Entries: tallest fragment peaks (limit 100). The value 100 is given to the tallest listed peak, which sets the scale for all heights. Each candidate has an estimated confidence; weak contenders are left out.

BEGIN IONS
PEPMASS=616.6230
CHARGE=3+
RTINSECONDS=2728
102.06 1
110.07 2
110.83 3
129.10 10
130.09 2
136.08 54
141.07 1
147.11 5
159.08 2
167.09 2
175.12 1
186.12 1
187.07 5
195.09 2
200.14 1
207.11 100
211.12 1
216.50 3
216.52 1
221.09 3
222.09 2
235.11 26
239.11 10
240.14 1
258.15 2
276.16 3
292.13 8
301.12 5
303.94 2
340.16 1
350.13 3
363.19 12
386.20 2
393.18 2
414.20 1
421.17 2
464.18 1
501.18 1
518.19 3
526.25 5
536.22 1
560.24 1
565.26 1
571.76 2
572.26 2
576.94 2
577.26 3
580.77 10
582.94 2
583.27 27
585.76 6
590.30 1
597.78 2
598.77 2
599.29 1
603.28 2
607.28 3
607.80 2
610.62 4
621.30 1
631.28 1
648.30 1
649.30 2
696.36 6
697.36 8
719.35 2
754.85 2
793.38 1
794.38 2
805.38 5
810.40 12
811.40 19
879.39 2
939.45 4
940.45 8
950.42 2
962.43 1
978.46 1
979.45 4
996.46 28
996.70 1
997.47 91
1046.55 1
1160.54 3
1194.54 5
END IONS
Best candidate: THTGEKPFAC(cam)EVC(cam)GVR - fairly confident, 90%
Modified residues: carbamidomethylation on C10 and carbamidomethylation on C13; Molecular formula: C77H122N24O25S2; Calculated monoisotopic mass: 1846.8454 Da; Precursor mass error: +0.9 ppm; Bond coverage: 9 of 15; Protein: Zinc finger and BTB domain-containing protein 7B (Zbtb7b, Q64321); Protein positions: 371-386; Species: Mus musculus; Measured neutral mass: 1846.847 Da; Order not fixed by the main ion series: G4-K6, P7-F8, V12-V15
Explained peaks:
mz,ion
175.12,y1
590.30,y5
719.35,y6
879.39,y7
950.42,y8
1194.54,y10
597.78,y10^2
754.85,y13^2
805.38,y14^2
582.94,y15^3
239.11,b2
340.16,b3
565.26,b10^2
211.12,a2
610.62,p-H2O^3
102.06,immonium E
110.07,immonium H
Likely co-fragmented peptide: AYGENIGYSEK, charge 2, m/z 615.79; its peaks: y1 147.11, b2 235.11, y2 276.16, b3 292.13, y3 363.19, b4 421.17, y4 526.25, y5 583.27, y6 696.36, y7 810.40, y8 939.45, y9 996.46

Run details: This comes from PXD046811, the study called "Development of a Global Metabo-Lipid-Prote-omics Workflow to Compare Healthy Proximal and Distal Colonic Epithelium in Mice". Source organism: Mus musculus. The sample: genotype: wild type; health: healthy. Digestion protease: trypsin. Mass spectrometer Q Exactive HF-X, fragmentation HCD.